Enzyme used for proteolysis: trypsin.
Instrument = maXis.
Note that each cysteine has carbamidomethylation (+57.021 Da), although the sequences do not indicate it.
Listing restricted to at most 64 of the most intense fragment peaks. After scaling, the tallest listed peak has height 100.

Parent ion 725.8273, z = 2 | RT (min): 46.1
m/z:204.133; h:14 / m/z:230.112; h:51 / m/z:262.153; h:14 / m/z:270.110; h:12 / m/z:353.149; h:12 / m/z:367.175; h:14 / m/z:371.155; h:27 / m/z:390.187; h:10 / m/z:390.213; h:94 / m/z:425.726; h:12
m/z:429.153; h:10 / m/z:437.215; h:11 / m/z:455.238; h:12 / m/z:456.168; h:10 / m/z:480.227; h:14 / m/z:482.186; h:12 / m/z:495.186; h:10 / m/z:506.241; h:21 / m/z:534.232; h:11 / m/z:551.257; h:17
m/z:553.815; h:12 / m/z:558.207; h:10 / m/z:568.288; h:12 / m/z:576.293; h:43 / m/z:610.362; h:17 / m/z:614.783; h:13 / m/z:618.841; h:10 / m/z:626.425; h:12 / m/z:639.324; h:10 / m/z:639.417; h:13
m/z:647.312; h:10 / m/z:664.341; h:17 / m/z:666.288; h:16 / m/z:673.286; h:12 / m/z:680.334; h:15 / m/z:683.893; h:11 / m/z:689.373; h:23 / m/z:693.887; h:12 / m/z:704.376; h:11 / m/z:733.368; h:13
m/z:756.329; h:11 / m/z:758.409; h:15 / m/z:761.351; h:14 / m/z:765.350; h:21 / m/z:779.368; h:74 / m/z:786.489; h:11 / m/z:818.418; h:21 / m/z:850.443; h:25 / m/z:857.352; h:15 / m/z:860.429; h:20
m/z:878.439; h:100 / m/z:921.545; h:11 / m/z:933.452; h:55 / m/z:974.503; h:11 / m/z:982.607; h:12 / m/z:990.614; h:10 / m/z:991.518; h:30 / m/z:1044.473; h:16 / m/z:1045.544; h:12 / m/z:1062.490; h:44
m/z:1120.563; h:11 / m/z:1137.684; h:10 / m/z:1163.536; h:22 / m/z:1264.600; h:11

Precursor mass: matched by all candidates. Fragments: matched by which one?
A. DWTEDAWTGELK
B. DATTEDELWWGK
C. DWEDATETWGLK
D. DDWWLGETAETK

B, which is DATTEDELWWGK.

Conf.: 0.99
Matched peaks: 390.213: y3 | 933.452: y7 | 1062.490: y8 | 576.293: y4 | 371.155: b4-H2O | 689.373: y5 | 1163.536: y9 | 818.418: y6 | 1044.473: y8-H2O | 857.352: b8-H2O | 204.133: y2 | 270.110: b3-H2O